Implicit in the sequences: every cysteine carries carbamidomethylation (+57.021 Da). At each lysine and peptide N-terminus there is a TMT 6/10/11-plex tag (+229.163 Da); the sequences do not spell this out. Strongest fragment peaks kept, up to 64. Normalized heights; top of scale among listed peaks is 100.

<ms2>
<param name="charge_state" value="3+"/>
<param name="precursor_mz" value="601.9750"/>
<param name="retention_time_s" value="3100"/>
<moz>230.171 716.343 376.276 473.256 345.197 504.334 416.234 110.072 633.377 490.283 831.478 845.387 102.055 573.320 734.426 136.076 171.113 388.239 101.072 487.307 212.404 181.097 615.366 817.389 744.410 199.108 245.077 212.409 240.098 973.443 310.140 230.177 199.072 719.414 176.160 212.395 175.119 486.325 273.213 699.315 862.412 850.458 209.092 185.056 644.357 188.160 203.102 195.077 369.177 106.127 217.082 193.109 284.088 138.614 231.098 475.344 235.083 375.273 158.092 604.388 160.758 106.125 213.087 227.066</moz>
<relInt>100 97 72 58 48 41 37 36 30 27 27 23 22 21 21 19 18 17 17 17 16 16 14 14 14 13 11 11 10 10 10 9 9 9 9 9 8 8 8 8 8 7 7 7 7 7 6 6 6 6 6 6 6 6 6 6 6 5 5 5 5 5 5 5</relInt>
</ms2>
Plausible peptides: {"DAGQDEQPTEQK": "99%"}
Elemental formula: C69[13C]8H124N18[15N]2O29
Calculated monoisotopic mass: 1802.9052 Da
Precursor mass error: -1.1 ppm
Explained intensity: 69%
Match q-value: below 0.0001
Source protein: Pre-mRNA-splicing factor CWC22 homolog (ncm, Q9VJ87)
Observed mass: 1802.903 Da
Stretches of unproven order: Q4-D5
Fragment annotation: y1 376.28; y2 504.33; y3 633.38; y4 734.43; y5 831.48; b1 345.20; b2 416.23; b3 473.26; b5 716.34; b6 845.39; b7 973.44; y2-18 486.33; y2-17 487.31; y3-18 615.37; b5-17 699.32; a2 388.24; a6 817.39; internal-PT-28 171.11; internal-PT-18 181.10; internal-PT 199.11; internal-TE-28 203.10; internal-TE-18 213.09; internal-DE-28 217.08; internal-DE-18 227.07; internal-TE 231.10; internal-DE 245.08; Q immonium 101.07; E immonium 102.06; tag ion 230.17

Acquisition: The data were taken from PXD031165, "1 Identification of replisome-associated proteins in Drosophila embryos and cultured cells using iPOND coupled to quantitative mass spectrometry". The sample material stems from Drosophila melanogaster. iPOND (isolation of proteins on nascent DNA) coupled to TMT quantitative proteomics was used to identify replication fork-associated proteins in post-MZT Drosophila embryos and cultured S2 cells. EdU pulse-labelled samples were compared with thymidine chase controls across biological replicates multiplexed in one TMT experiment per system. The sample: material: whole embryos; time: 3-5 h after egg laying (post-MZT); extract: iPOND streptavidin pull-down of EdU-labelled nascent chromatin; multiplexed conditions: EdU pulse and thymidine chase replicates. Digest: trypsin. MS2 fragmentation method: HCD.